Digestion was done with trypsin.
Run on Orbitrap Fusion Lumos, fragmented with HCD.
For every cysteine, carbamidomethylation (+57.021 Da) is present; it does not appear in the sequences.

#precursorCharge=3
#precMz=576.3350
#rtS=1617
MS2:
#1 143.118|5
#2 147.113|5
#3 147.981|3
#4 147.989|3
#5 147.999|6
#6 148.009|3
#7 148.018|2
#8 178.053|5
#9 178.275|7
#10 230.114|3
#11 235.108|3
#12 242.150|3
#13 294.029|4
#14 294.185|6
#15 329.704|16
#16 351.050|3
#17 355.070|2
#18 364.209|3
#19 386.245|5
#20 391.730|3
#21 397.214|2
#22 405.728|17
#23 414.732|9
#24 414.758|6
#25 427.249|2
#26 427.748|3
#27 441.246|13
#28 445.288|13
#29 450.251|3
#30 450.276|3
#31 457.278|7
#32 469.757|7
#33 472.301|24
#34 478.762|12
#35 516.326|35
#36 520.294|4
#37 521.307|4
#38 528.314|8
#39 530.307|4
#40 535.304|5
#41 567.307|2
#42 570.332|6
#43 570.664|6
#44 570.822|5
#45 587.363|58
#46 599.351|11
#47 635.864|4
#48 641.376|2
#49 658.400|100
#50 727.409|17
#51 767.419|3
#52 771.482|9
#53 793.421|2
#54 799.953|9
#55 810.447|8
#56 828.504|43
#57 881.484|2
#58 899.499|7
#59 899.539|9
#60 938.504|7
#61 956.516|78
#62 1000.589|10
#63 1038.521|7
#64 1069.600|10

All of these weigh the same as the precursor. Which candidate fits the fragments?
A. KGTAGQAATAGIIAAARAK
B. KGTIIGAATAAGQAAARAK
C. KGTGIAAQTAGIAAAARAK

Answer: C

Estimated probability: 99%
Fragment ions: 658.400 y7 | 956.516 b11 | 587.363 y6 | 828.504 y9 | 516.326 y5 | 405.728 b9-18^2 | 727.409 b8 | 329.704 y7^2 | 445.288 y4 | 441.246 b10-18^2 | 478.762 b11^2 | 599.351 b7 | 1069.600 b12 | 1000.589 y11 | 414.732 b9^2 | 899.539 y10 | 771.482 y8 | 799.953 y18^2 | 528.314 b6 | 810.447 b9-18 | 899.499 b10 | 469.757 b11-18^2 | 457.278 b5 | 938.504 b11-18 | 570.664 precursor-17^3 | 294.185 y6^2 | 570.332 precursor-18^3 | 414.758 y9^2 | 386.245 y8^2 | 570.822 b13^2 | 147.113 y1 | 535.304 b12^2 | 635.864 y14^2 | 242.150 internal GIA | 230.114 internal QT | 364.209 b8^2 | 450.276 y10^2 | 450.251 b10^2 | 881.484 b10-18 | 641.376 y7-17